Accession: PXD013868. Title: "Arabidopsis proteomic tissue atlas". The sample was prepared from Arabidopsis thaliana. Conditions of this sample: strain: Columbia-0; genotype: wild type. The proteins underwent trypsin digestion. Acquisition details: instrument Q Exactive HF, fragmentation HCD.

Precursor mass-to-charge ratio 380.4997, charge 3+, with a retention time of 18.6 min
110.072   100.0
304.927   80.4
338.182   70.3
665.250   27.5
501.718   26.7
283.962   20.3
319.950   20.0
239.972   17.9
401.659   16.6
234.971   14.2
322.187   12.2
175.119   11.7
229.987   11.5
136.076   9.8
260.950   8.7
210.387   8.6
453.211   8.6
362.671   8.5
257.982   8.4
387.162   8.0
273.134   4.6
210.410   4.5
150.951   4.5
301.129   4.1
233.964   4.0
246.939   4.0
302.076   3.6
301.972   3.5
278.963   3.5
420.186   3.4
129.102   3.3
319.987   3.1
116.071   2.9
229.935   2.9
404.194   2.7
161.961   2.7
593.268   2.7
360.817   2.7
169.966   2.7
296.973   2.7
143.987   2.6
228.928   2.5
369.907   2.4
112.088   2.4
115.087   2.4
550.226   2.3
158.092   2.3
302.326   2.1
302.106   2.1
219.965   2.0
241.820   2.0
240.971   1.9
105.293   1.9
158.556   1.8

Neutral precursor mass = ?
It comes to 1138.477 Da, via (m/z − 1.00728) × 3.

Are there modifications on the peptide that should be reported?
No, there is none to report.

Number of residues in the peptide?
The peptide is 8 residues long.

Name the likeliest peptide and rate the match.
HYDRDDYR - 99%

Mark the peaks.
175.119 y1; 338.182 y2; 453.211 y3; 362.671 y5²⁺; 420.186 y6²⁺; 501.718 y7²⁺; 301.129 b2; 401.659 b6²⁺; 158.092 y1-NH3; 550.226 y4-H2O; 273.134 a2; 387.162 int. DRD; 110.072 H immonium; 112.088 R-NH3 immonium; 136.076 Y immonium